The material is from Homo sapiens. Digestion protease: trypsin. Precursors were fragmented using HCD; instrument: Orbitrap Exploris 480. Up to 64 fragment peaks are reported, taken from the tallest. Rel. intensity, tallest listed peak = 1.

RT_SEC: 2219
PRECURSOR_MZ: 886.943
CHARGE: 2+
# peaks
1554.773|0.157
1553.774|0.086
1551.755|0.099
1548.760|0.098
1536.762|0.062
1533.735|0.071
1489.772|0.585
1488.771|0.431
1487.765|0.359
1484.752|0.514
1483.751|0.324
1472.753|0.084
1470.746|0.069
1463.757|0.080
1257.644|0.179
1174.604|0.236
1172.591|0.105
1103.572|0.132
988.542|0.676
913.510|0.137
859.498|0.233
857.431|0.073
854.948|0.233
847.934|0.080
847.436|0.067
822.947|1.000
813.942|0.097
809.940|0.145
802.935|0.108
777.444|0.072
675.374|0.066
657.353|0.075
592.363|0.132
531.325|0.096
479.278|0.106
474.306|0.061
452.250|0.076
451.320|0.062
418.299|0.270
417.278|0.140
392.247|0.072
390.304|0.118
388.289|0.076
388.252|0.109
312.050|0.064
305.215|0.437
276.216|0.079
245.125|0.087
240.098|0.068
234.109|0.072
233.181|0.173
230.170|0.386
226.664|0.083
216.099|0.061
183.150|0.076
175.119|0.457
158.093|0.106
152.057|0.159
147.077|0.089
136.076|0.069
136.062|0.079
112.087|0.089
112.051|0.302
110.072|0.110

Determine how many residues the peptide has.
14 residues in total.

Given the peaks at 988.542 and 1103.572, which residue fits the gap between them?
The gap equals 115.030 and corresponds to aspartate (D), which has a residue mass of 115.027.

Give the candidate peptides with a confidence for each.
#1 [+304.2071]-M[+15.9949]M[+15.9949]ADEALGSGLVSR [0.99]

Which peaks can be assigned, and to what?
112.09: Imm-R-17
158.09: y1-17
175.12: y1
245.13: y2-17
305.22: tag ion
452.25: b1
474.31: y4
531.33: y5
675.37: y7
854.95: parent-64^2
859.50: y9
988.54: y10
1103.57: y11
1174.60: y12
1257.64: y13-64

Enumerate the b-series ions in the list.
b1.

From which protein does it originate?
Delta(3,5)-Delta(2,4)-dienoyl-CoA isomerase, mitochondrial (ECH1, Q13011), residues 232 to 245.

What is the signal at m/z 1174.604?
The signal at m/z 1174.604 is annotated y12: the last 12 residues (ADEALGSGLVSR), charge 1+.